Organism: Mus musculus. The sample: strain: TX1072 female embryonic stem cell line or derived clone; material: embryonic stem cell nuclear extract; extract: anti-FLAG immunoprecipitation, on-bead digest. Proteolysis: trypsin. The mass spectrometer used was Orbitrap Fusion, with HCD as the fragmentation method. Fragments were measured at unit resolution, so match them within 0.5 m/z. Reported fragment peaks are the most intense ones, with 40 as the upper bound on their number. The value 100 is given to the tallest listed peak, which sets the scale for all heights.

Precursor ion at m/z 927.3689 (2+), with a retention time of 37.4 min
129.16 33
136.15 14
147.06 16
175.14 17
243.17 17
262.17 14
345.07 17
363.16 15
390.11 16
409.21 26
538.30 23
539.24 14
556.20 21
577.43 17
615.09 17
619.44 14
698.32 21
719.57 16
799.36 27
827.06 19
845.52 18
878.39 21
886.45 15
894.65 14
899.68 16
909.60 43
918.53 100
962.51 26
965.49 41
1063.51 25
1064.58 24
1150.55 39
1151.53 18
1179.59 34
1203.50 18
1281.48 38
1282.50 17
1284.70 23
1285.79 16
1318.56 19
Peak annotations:
| m/z | ion |
|---|---|
| 129.16 | y1-H2O |
| 136.15 | imm(Y) |
| 147.06 | y1 |
| 243.17 | b2 |
| 262.17 | y2 |
| 409.21 | y3 |
| 538.30 | y4 |
| 556.20 | b5-NH3 |
| 698.32 | y6 |
| 799.36 | y7 |
| 918.53 | precursor-H2O++ |
| 962.51 | y8 |
| 1063.51 | y9 |
| 1150.55 | y10 |
| 1151.53 | y10 M+1 |
| 1281.48 | y11 |
| 1282.50 | y11 M+1 |
Possible peptides: {"QNNSEMSTYTCGEFDK": 0.99}
Molecular formula: C75H112N20O31S2
Calculated mass: 1852.7244 Da
Matched intensity: 50%
Backbone bonds with an ion: 11 of 15
Protein: Zinc finger protein 980 (Zfp980, A2A9J5)
Species: Mus musculus
Measured neutral mass: 1852.723 Da